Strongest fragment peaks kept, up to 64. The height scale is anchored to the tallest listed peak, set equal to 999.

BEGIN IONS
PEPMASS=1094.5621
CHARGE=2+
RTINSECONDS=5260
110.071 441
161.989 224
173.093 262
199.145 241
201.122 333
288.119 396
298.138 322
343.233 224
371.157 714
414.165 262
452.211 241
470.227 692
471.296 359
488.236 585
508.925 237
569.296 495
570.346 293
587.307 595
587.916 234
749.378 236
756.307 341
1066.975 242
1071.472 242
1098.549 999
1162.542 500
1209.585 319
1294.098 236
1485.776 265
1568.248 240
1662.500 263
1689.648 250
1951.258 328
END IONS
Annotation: 173.093 [b2]; 288.119 [b3]; 343.233 [y3-CH4SO]; 371.157 [b4-H2O]; 414.165 [PGSGD internal]; 470.227 [b5-H2O]; 471.296 [y4-CH4SO]; 488.236 [b5]; 569.296 [b6-H2O]; 587.307 [b6]; 749.378 [y6]; 1098.549 [y11-CH4SO]; 1162.542 [y11]
What it could be:
1. TADTVVVLVQPGSGDDVQM[+15.9949]LK (90%)
PTMs: oxidation on M19
Elemental formula: C93H158N24O34S
Precursor error: +0.2 ppm
Cleavages seen: 6 of 20
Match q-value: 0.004
Source protein: Methylmalonyl Co-A mutase-associated GTPase MeaB (meaB, A0A558G8S4)
Position in protein: 162-182
Stretches of unproven order: T1-A2, T4-V5, V7-Q10, P11-D15, D16-K21

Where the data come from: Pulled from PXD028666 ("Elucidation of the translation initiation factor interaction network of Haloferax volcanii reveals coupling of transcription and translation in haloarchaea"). Sample: Haloferax volcanii. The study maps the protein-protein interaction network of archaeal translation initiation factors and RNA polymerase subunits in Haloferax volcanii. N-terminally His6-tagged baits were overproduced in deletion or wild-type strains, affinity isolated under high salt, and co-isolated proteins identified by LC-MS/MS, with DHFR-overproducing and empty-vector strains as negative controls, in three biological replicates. The sample: material: cytoplasmic extract, nickel affinity eluate; extract: His6-tag co-affinity isolation, tryptic digest. The peptides come from proteins digested with trypsin. Which instrument and fragmentation? LTQ Orbitrap Velos and HCD.